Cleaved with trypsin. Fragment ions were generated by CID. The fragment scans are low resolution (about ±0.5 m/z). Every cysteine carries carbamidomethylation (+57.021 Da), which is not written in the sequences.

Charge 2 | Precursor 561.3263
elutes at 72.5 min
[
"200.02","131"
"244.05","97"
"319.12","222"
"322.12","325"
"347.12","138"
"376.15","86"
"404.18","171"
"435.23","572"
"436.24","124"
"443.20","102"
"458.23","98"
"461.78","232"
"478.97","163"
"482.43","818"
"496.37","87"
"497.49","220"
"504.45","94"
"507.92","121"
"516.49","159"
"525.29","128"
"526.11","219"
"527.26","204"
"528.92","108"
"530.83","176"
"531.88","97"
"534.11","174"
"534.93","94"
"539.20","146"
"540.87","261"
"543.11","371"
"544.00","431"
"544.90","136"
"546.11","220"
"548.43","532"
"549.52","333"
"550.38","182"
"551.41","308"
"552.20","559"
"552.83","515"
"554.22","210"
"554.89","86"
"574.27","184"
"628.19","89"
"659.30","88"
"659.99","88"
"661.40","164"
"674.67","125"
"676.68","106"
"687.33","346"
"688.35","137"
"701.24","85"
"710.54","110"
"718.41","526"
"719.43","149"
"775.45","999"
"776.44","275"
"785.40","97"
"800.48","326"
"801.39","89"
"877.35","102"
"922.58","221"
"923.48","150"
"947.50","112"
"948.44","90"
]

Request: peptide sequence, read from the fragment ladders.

Taking the precursor at m/z 561.3263 with its charge of 2+, we get a neutral mass of 1120.638 Da.

The y-ion series, read from the C-terminus, with a start of 19.018 (water plus a proton):
y2 322.12: +303.10 = possibly F + R, or M(+15.99) + R (order not shown)
y3 435.23: +113.11 = L/I
y4 548.43: +113.20 = L/I
y5 661.40: +112.97 = L/I
y6 718.41: +57.01 = G
y7 775.45: +57.04 = G
y8 922.58: +147.13 = F
From the last y ion up to MH+: 199.07 = possibly A + K/Q (order not shown)

For the b series, read from the N-terminus and start from a proton (1.007):
b(n) 200.02: +199.01 = possibly A + K/Q (order not shown)
b(n) 347.12: +147.10 = F
b(n) 404.18: +57.06 = G
b(n) 574.27: +170.09 = possibly A + V, or G + L/I (order not shown)
b(n) 687.33: +113.06 = L/I
b(n) 800.48: +113.15 = L/I
b(n) 947.50: +147.02 = F
The gap from the last b ion to the whole peptide (MH+, less water) is 156.13, which corresponds to R

Together the steps give <gap 199.01>FGGLLLFR, with each open stretch written as its mass. I and L are not distinguished.

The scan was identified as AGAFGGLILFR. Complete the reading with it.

Gap 199.01 -> AGA (199.096)
Its calculated mass is 1120.639 Da, and the precursor gives 1120.638.

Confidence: secure
Peaks accounted for: 200.02 -> b3; 319.12 -> a4; 322.12 -> y2; 347.12 -> b4; 404.18 -> b5; 435.23 -> y3; 436.24 -> y3 iso1; 443.20 -> b6-H2O; 461.78 -> y8 2+; 497.49 -> y9 2+; 548.43 -> y4; 552.20 -> parent-H2O 2+; 574.27 -> b7; 661.40 -> y5; 687.33 -> b8; 688.35 -> b8 iso1; 718.41 -> y6; 719.43 -> y6 iso1; 775.45 -> y7; 776.44 -> y7 iso1; 800.48 -> b9; 801.39 -> b9 iso1; 922.58 -> y8; 923.48 -> y8 iso1; 947.50 -> b10